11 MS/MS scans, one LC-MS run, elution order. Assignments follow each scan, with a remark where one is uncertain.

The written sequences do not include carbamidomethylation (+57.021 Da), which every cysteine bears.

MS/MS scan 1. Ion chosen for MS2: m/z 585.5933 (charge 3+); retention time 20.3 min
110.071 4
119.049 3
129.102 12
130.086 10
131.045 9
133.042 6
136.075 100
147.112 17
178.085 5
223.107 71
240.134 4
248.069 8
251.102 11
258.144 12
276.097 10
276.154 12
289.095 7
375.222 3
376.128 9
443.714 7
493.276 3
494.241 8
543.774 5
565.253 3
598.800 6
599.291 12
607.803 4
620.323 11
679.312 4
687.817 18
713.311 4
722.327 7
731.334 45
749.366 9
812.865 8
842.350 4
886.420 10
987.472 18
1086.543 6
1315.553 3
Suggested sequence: [+43.0058]-SYSCQVTHEGSTVEK [high]
Molecular formula: C71H111N21O29S
Stretches of unproven order: G10-T12
Identified fragments: 136.08 imm(Y), 223.11 internal YS-CO, 731.33 y13 2+, 687.82 y12 2+, 987.47 y9, 147.11 y1, 276.15 y2, 258.14 y2-H2O, 599.29 y11-NH3 2+, 129.10 y1-H2O, 620.32 y6, 251.10 internal YS, 886.42 y8, 130.09 y1-NH3, 276.10 b2-H2O, 376.13 internal SCQ, 749.37 y7, 131.05 b1, 248.07 internal SC, 494.24 y9 2+, 812.87 y14 2+, 443.71 y8 2+, 722.33 y13-H2O 2+, 289.10 internal CQ, 1086.54 y10, 598.80 y11-H2O 2+, 133.04 imm(C(cam)), 543.77 y10 2+, 607.80 y11 2+, 110.07 imm(H), 375.22 y3

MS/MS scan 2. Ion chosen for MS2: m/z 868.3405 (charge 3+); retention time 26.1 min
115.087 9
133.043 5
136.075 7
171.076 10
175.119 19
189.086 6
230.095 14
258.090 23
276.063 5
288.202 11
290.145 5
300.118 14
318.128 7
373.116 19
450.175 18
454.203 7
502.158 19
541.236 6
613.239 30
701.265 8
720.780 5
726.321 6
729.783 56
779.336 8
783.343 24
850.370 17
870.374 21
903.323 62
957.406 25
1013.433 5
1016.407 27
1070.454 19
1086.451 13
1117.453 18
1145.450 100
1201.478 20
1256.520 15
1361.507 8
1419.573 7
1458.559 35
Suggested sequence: [-17.0265]-QRGESCSDLEPCDESSGLYCDR [high]
Molecular formula: C101H155N31O44S3
Stretches of unproven order: Q1-E4, S7-D8
Identified fragments: 1145.45 b10, 903.32 b8, 729.78 y12 2+, 1458.56 y12, 613.24 y4, 1016.41 b9, 957.41 y8, 783.34 y6, 258.09 internal PC, 870.37 y7, 1201.48 y10, 373.12 internal PCD, 175.12 y1, 502.16 internal EPCD, 1117.45 a10, 450.18 y3, 230.10 internal PC-CO, 1086.45 y9, 1361.51 y11, 701.27 b6, 454.20 b4, 136.08 imm(Y), 541.24 b5, 726.32 y5, 276.06 internal CD, 290.15 y2, 133.04 imm(C(cam)), 720.78 y12-H2O 2+

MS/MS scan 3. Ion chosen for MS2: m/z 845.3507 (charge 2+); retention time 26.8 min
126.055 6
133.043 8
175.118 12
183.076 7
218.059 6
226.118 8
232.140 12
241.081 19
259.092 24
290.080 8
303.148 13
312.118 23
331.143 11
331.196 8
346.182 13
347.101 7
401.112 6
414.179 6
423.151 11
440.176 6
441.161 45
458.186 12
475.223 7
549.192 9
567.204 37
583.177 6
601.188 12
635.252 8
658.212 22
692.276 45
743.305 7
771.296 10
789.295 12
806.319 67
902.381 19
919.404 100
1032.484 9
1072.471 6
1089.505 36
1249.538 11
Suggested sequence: [-17.0265]-QAEECGILNGCENGR [high]
Molecular formula: C65H104N22O27S2
Stretches of unproven order: Q1-A2
Identified fragments: 919.40 y8, 806.32 y7, 441.16 b4, 692.28 y6, 1089.51 y10, 259.09 internal EE, 312.12 b3, 658.21 b6, 902.38 y8-NH3, 241.08 internal EE-H2O, 346.18 y3, 232.14 y2, 601.19 b5, 789.30 y7-NH3, 175.12 y1, 331.14 internal CGI, 423.15 b4-H2O, 1249.54 y11, 771.30 b7, 1032.48 y9, 133.04 imm(C(cam)), 635.25 y5, 290.08 internal EC, 743.31 a7, 475.22 y4, 183.08 b2, 347.10 internal ECG, 1072.47 y10-NH3, 218.06 internal CG, 583.18 b5-H2O

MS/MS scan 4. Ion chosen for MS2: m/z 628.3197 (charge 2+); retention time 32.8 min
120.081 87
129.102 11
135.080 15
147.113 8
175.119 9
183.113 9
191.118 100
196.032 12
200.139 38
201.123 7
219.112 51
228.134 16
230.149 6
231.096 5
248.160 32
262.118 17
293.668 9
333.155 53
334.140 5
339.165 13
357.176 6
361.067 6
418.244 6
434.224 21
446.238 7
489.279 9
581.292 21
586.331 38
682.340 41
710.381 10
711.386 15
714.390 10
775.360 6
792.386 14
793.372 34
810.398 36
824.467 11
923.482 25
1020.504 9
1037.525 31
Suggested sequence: AFNIQTFGETK [high]
Molecular formula: C57H86N14O18
Stretches of unproven order: A1-F2, G8-E9
Identified fragments: 191.12 a2, 120.08 imm(F), 333.16 b3, 219.11 b2, 682.34 y6, 200.14 internal NI-CO, 810.40 y7, 793.37 y7-NH3, 248.16 y2, 1037.53 y9, 923.48 y8, 581.29 y5, 434.22 y4, 262.12 internal FN, 228.13 internal NI, 792.39 y7-H2O, 129.10 y1-H2O, 1020.50 y9-NH3, 147.11 y1, 446.24 b4, 418.24 a4, 230.15 y2-H2O, 231.10 internal ET, 334.14 internal FGE

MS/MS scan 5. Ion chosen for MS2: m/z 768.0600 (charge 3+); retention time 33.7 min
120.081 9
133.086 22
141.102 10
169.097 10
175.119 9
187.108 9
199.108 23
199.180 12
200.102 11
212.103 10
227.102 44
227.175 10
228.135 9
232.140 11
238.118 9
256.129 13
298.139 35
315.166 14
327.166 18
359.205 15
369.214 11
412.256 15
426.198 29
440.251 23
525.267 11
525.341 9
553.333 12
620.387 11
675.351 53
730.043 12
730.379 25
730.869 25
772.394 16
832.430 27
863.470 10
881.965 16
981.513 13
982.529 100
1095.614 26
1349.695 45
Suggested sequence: [+43.0058]-APEAQVSVQPNFQQDKFLGR [fairly high]
Molecular formula: C101H156N30O32
Stretches of unproven order: A4-Q5, S7-Q9, P10-Q13, Q14-D15, K16-L18
Identified fragments: 675.35 y11 2+, 1349.70 y11, 298.14 internal PEA, 426.20 internal PEAQ, 832.43 y14 2+, 730.38 y12-H2O 2+, 730.87 y12-NH3 2+, 881.97 y15 2+, 359.21 y6-H2O 2+, 315.17 internal QVS, 981.51 y17 2+, 730.04 y19 3+, 525.27 internal PEAQV, 620.39 y5, 232.14 y2, 212.10 b2, 863.47 y7, 175.12 y1, 120.08 imm(F)

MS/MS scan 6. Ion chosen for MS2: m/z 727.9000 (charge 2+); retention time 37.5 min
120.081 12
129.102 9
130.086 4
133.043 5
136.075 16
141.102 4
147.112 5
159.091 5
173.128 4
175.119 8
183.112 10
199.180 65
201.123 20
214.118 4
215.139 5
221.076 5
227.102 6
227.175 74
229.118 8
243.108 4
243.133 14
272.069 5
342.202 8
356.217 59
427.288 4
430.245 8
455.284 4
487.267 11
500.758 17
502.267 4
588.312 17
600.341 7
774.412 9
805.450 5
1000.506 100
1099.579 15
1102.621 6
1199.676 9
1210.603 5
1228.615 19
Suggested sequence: ILEVPESVTGPWK [high]
Molecular formula: C68H107N15O20
Stretches of unproven order: P5-E6, S7-V8, P11-W12
Identified fragments: 1000.51 y9, 227.18 b2, 199.18 a2, 356.22 b3, 201.12 internal VT, 1228.62 y11, 500.76 y9 2+, 588.31 y5, 1099.58 y10, 243.13 internal LE, 487.27 y4, 183.11 internal VT-H2O, 774.41 y7, 129.10 y1-H2O, 430.25 y3, 229.12 internal EV, 342.20 internal LEV, 227.10 internal PE, 147.11 y1, 215.14 internal LE-CO, 1210.60 y11-H2O, 159.09 imm(W), 130.09 y1-NH3, 455.28 b4, 173.13 internal VT-CO, 427.29 a4

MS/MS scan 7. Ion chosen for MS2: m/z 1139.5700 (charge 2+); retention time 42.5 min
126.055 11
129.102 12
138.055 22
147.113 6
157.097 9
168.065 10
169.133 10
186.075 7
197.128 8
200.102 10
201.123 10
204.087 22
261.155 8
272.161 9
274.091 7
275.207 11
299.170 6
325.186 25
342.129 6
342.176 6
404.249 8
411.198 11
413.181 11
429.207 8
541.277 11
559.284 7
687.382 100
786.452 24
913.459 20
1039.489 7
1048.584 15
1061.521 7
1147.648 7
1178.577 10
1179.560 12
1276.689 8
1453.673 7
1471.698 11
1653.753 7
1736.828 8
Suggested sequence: [+43.0058]-LGQSLDCNAEVYVVPWEKK [fairly high]
Molecular formula: C101H156N26O32S
Stretches of unproven order: G2-Q3, D6-A9, Y12-V13, P15-W16
Identified fragments: 687.38 y5, 786.45 y6, 1048.58 y8, 129.10 a1, 541.28 internal PWEK, 275.21 y2, 413.18 internal PWE, 411.20 b4-H2O, 169.13 internal VP-CO, 201.12 internal SL, 157.10 b1, 1736.83 y14, 197.13 internal VP, 404.25 y3, 1276.69 y10, 429.21 b4, 1061.52 y18 2+, 1147.65 y9, 147.11 y1, 342.18 b3

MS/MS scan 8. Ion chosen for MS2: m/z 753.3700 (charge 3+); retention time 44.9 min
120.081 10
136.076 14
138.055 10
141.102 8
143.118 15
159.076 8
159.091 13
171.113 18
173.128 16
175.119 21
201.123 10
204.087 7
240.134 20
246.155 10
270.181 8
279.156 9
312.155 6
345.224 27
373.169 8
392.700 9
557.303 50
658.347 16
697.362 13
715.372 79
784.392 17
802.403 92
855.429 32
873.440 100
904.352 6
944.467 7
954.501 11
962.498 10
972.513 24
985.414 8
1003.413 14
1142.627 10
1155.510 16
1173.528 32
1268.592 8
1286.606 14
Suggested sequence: GSLDDTEADVLGLVASGTPDVAR [fairly high]
Molecular formula: C94H156N26O38
Stretches of unproven order: G1-D4, D5-D9, L11-G12, P19-D20
Identified fragments: 873.44 y9, 802.40 y8, 715.37 y7, 557.30 y5, 1173.53 b12, 855.43 y9-H2O, 345.22 y3, 972.51 y10, 175.12 y1, 240.13 b3-H2O, 171.11 internal LG, 784.39 y8-H2O, 173.13 internal SL-CO, 1155.51 b12-H2O, 658.35 y6, 143.12 internal LG-CO, 1003.41 b10, 1286.61 b13, 697.36 y7-H2O, 954.50 y10-H2O, 201.12 internal SL, 246.16 y2, 279.16 y5 2+, 392.70 y8-H2O 2+, 159.08 internal AS, 985.41 b10-H2O, 270.18 internal VLG, 373.17 b4, 1268.59 b13-H2O, 904.35 b9, 312.16 internal PDV

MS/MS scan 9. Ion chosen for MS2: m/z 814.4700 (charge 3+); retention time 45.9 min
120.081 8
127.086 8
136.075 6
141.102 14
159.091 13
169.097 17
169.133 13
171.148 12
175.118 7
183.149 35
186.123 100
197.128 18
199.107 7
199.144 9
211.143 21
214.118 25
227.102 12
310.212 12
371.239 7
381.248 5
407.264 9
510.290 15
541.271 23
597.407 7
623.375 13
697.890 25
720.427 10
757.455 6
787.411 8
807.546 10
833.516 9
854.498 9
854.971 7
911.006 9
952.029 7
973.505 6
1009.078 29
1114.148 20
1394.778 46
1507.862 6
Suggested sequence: NVPLPVIAELPPKVSVFVPPRDG picked at isotope +1 [fairly high]
Molecular formula: C115H186N28O30
Stretches of unproven order: N1-V2, P3-L4, P5-V6, I7-E9, P11-V14, S15-V16, F17-V18, P19-G23
Identified fragments: 186.12 a2, 1394.78 y13, 183.15 internal PL-CO, 1009.08 y19 2+, 214.12 b2, 697.89 y13 2+, 541.27 y5, 211.14 internal PL, 1114.15 y21 2+, 197.13 internal VP, 510.29 internal PVIAE, 169.13 internal VP-CO, 623.38 internal PVIAEL, 310.21 internal VPL, 911.01 y17 2+, 407.26 internal VPLP, 787.41 y7, 120.08 imm(F), 952.03 y18-NH3 2+, 1507.86 y14, 973.51 y9, 381.25 internal PVIA

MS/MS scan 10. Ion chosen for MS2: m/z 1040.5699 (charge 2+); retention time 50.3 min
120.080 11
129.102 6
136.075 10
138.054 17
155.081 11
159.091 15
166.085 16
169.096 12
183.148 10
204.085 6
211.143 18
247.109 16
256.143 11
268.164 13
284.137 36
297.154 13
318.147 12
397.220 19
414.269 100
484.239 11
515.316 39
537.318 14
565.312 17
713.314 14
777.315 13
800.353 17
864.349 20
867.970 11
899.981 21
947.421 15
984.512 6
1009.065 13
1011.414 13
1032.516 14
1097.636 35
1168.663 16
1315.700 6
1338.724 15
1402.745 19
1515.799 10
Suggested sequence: LPAPWLSM[+15.9949]APVSWITPGLK [high]
Molecular formula: C100H154N22O24S
Stretches of unproven order: L1-P2, P4-W5, P10-I14, P16-K19
Identified fragments: 414.27 y4, 515.32 y5, 284.14 internal PW, 1097.64 y10, 899.98 y16 2+, 397.22 internal PWL, 1402.75 y13, 211.14 b2, 565.31 b5, 1168.66 y11, 159.09 imm(W), 537.32 a5, 268.16 internal APV, 169.10 internal PA, 155.08 internal PG, 256.14 internal PW-CO, 183.15 a2, 1515.80 y14, 1315.70 y12, 129.10 y1-H2O

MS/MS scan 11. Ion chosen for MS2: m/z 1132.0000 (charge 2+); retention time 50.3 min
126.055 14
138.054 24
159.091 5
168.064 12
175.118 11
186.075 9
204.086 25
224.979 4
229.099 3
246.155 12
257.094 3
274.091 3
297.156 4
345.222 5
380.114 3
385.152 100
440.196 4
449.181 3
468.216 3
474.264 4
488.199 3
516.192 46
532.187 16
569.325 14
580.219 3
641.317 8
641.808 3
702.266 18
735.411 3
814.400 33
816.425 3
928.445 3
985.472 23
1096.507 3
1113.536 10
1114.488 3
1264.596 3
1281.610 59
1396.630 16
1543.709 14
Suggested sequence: CIQ[+0.9840]MWFDPAQGNPNEEVAR [low]; else CIQMWFDPAQGNPNEEVAR picked at isotope +1 [low]
Either deamidation, or the instrument picked a heavier isotope.
Identified fragments (best match): 385.15 b3-H2O, 1281.61 y12, 516.19 b4-H2O, 814.40 y7, 985.47 y9, 702.27 b5-H2O, 1396.63 y13, 1543.71 y14, 246.16 y2, 175.12 y1, 641.32 y12 2+, 345.22 y3, 159.09 imm(W), 297.16 internal PAQ, 474.26 y4, 468.22 internal PAQGN, 1096.51 y10-NH3, 928.45 y8, 1264.60 y12-NH3, 449.18 internal WFD, 580.22 internal MWFD

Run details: The sample originates from Homo sapiens. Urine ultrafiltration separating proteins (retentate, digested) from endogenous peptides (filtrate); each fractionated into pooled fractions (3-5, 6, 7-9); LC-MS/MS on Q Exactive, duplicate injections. Sample conditions: material: urine; clinical group: healthy; extract: protein fraction (ultrafiltration retentate, digested); fraction: fraction 3-5; method: LC-MS/MS, Q Exactive. Fragmentation method: HCD.